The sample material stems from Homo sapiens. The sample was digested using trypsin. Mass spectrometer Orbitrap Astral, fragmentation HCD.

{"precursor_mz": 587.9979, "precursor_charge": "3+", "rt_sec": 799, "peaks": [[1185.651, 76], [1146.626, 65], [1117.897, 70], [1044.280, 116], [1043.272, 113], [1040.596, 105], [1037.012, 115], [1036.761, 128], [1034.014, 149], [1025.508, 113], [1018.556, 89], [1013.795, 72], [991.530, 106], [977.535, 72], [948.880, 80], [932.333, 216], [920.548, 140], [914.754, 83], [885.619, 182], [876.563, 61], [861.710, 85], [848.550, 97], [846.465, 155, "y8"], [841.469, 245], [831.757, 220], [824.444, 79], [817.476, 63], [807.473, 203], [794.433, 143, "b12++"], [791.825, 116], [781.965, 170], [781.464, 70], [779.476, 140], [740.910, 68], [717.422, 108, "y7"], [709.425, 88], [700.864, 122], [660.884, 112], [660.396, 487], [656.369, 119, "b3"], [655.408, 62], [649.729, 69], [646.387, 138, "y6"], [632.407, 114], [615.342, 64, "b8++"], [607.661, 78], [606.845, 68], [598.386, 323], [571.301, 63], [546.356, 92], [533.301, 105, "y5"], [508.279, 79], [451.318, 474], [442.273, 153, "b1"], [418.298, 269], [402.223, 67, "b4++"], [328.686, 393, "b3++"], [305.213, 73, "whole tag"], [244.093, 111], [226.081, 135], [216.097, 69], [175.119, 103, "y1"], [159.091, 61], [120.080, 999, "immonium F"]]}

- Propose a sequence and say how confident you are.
  (tmtpro)-HVDFLEAISSALR
Assignment confidence: 99%
Other candidates: none in contention

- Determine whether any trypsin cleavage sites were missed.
  The peptide contains none.

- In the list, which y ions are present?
  y1, y5, y6, y7 and y8.